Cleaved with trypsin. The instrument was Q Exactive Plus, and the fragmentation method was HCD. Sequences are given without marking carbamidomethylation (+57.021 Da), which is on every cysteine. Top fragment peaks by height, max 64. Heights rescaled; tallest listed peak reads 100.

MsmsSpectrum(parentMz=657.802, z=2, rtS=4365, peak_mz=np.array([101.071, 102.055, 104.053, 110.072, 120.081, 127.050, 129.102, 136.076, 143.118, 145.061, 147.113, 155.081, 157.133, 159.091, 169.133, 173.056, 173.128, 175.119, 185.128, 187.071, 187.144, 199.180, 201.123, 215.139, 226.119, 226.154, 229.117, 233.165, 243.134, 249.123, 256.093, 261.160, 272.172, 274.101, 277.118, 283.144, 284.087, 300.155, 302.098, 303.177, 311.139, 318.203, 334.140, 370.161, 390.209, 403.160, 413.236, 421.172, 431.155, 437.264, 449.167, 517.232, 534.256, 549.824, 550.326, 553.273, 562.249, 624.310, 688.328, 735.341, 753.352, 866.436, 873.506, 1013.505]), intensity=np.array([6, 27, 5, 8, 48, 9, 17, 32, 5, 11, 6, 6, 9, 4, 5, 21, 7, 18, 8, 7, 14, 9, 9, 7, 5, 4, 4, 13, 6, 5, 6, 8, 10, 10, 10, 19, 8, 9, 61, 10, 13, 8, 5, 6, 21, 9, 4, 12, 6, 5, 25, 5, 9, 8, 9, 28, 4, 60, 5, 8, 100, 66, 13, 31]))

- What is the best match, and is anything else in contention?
  N[Deamidated]GEFLEAYSGAR
Certainty: 98%

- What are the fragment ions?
  175.12 y1
303.18 y3
390.21 y4
553.27 y5
624.31 y6
753.35 y7
866.44 y8
1013.51 y9
173.06 b2
302.10 b3
449.17 b4
562.25 b5
735.34 y7-H2O
284.09 b3-H2O
431.16 b4-H2O
145.06 a2
274.10 a3
421.17 a4
534.26 a5
187.07 internal-GE
215.14 internal-LE-CO
233.17 internal-FL-CO
243.13 internal-LE
249.12 internal-EF-CO
261.16 internal-FL
277.12 internal-EF
334.14 internal-GEF
102.06 imm(E)
120.08 imm(F)
136.08 imm(Y)

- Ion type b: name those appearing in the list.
  b2, b3, b4 and b5.

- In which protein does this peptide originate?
  Protein disulfide isomerase PDI5 (GL50803_008064, A0A644EZT8, Giardia intestinalis), residues 92 to 103.

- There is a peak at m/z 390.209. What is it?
  What appears at m/z 390.209 is y4, namely the last 4 residues (SGAR), charge 1+.

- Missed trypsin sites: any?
  Zero missed sites.